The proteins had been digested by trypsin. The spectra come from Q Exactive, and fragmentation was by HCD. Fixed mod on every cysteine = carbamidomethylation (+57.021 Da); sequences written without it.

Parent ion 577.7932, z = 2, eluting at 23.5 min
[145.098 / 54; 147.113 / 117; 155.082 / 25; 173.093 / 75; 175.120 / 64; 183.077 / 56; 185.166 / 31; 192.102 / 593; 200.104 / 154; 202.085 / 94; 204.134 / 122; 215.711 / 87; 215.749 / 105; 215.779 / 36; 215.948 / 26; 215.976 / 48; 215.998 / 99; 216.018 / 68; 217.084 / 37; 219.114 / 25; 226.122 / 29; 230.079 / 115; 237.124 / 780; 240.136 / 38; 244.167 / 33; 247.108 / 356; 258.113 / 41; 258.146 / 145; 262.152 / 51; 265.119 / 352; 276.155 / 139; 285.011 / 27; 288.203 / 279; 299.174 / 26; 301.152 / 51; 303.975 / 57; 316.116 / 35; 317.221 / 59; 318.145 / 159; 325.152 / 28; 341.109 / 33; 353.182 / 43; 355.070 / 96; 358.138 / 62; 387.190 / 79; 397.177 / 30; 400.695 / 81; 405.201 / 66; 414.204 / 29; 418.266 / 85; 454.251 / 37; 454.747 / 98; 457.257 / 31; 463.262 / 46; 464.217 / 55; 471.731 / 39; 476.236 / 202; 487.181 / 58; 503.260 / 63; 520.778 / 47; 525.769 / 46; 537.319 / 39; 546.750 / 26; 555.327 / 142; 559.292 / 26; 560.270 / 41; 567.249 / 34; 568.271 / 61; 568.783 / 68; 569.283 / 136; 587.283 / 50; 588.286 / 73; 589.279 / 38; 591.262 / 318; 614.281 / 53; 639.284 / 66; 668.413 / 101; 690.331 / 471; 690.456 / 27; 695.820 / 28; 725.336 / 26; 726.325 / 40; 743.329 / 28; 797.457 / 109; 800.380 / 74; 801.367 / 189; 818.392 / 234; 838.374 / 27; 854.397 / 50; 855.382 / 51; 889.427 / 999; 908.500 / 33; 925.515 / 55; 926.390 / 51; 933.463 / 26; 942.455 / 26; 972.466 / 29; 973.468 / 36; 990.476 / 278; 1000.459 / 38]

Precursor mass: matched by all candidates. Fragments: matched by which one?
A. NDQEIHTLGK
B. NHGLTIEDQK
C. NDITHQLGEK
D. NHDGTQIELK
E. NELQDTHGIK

Result: A, NDQEIHTLGK.

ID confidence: high
What each peak is: 147.113 -> y1+, 204.134 -> y2+, 317.221 -> y3+, 418.266 -> y4+, 555.327 -> y5+, 668.413 -> y6+, 797.457 -> y7+, 925.515 -> y8+, 463.262 -> y8++, 520.778 -> y9++, 230.079 -> b2+, 358.138 -> b3+, 487.181 -> b4+, 838.374 -> b7+, 476.236 -> b8++, 537.319 -> y5-H2O+, 454.251 -> y8-H2O++, 454.747 -> y8-NH3++, 341.109 -> b3-NH3+, 990.476 -> b9-H2O+, 202.085 -> a2+, 569.283 -> prec-NH3++
Apparently also in the isolation window: YTAQVDAEEK (2+), giving 265.119 -> b2+, 276.155 -> y2+, 405.201 -> y3+, 464.217 -> b4+, 591.262 -> y5+, 690.331 -> y6+, 818.392 -> y7+, 889.427 -> y8+